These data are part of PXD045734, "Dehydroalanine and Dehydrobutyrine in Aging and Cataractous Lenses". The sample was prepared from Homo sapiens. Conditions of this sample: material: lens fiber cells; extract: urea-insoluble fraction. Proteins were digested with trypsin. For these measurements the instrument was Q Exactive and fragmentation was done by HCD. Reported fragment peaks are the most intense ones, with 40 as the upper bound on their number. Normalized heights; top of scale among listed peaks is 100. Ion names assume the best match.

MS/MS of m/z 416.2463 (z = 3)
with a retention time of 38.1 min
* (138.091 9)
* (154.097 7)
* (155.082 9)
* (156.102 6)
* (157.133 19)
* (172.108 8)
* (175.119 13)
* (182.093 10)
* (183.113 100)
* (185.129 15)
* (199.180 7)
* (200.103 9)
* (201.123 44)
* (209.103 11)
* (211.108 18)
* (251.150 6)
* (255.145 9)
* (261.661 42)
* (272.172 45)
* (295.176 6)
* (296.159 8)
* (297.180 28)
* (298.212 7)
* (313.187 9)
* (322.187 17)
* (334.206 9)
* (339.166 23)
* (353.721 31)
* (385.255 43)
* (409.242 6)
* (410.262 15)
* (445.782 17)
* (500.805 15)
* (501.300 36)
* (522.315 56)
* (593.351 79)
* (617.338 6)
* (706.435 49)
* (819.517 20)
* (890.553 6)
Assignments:
175.119: y1 +R
272.172: y2 +P
385.255: y3 +L
522.315: y4 +H
261.661: y4++
593.351: y5 +A
297.180: y5++
706.435: y6 +L
353.721: y6++
819.517: y7 +L
410.262: y7++
890.553: y8 +A
445.782: y8++
255.145: y2-NH3
501.300: y9-NH3++
211.108: b2-H2O
339.166: b3-H2O
201.123: a2
157.133: int AL-CO
172.108: int QA-CO
185.129: int AL
200.103: int QA
209.103: int AH
251.150: int HL
298.212: int ALL
313.187: int QAL
322.187: int LAH
Leading candidate: EVQALLAHLPR - very strong
Molecular formula: C56H95N17O15 | Calculated mass: 1245.7194 Da | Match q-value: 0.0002 | Protein's organism: Homo sapiens | Neutral mass: 1245.717 Da | Stretches of unproven order: E1-Q3